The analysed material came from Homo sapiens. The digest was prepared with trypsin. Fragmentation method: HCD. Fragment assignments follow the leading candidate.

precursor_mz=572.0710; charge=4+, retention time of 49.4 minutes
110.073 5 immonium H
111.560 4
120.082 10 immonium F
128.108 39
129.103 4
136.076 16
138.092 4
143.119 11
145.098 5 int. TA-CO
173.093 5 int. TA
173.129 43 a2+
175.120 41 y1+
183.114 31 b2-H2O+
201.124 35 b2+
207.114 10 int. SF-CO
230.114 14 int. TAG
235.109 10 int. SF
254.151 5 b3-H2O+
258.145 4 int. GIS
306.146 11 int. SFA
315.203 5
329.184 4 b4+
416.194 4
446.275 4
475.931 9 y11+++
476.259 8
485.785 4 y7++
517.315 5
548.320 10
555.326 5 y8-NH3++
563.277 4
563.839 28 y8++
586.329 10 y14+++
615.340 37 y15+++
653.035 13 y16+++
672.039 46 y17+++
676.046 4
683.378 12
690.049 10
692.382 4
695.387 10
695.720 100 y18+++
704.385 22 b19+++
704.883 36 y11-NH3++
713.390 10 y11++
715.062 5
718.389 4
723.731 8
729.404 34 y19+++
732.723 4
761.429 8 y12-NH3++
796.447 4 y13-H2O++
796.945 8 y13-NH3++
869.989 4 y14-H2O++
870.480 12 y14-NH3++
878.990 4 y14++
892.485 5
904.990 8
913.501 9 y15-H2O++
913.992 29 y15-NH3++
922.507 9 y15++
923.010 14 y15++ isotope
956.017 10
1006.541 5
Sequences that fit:
* VTAGISFAIPSDRLREFLHR | secure
PTMs: none
Calculated mass: 2284.2440 Da
Precursor error: +4.7 ppm
Species: Homo sapiens
Residues the ladder does not order: F7-I9, P10-D12, L14-H19